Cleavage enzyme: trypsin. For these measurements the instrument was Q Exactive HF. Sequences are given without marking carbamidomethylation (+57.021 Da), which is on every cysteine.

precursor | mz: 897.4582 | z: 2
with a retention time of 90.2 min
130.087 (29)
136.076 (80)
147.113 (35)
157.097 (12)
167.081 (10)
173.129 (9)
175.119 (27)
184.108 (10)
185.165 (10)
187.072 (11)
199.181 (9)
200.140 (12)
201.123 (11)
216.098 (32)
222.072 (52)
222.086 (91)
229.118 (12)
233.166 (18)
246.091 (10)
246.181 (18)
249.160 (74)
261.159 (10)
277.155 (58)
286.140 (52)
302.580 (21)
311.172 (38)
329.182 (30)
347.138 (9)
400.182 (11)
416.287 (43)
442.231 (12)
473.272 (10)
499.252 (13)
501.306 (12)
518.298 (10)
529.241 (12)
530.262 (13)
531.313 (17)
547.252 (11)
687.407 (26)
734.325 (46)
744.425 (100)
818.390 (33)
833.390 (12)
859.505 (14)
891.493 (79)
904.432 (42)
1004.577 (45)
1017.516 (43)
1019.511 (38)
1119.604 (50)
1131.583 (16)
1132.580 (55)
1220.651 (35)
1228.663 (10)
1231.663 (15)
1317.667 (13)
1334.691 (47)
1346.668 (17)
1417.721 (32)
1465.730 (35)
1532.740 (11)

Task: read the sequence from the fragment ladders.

The precursor sits at m/z 897.4582 with charge 2+, so the neutral mass is 1792.902 Da.

y series read C-terminus first; origin at water plus a proton (19.018):
y1 147.113: +128.095 = K
y2 246.181: +99.068 = V
y4 416.287: +170.106 = tentatively A + V, or G + L/I, order unknown
y5 531.313: +115.026 = D
y ion 687.407: +156.094 = tentatively R, or G + V, order unknown
y ion 744.425: +57.018 = G
y ion 891.493: +147.068 = F
y ion 1004.577: +113.084 = L/I
y ion 1119.604: +115.027 = D
y ion 1220.651: +101.047 = T
y ion 1334.691: +114.040 = N
y ion 1465.730: +131.039 = M
Difference between MH+ and the last y ion: 328.18 = unidentified residues

b series, N-terminal end first, starting from the mass of a proton (1.007):
b2 201.123: +200.116 = tentatively L/I + S, or T + V, order unknown
b3 329.182: +128.059 = Q

These singly charged ions give only part of the sequence: <gap 200.116>QMNTDLFG<gap 156.094>D<gap 170.106>VK. Leu and Ile weigh the same, so both are written L.

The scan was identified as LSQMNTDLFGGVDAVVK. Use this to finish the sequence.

The gap of 200.116 is LS, calculated 200.116.
The gap of 156.094 is GV, calculated 156.090.
The gap of 170.106 is AV, calculated 170.106.
Calculated mass 1792.903 Da; observed 1792.902 Da.

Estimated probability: 0.99
Peak labels: 130.09 is y1-NH3+, 147.11 is y1+, 173.13 is a2+, 201.12 is b2+, 246.18 is y2+, 286.14 is int(VDA), 311.17 is b3-H2O+, 329.18 is b3+, 347.14 is int(SQM), 416.29 is y4+, 531.31 is y5+, 687.41 is y7+, 744.43 is y8+, 891.49 is y9+, 1004.58 is y10+, 1119.60 is y11+, 1220.65 is y12+, 1317.67 is y13-NH3+, 1334.69 is y13+, 1465.73 is y14+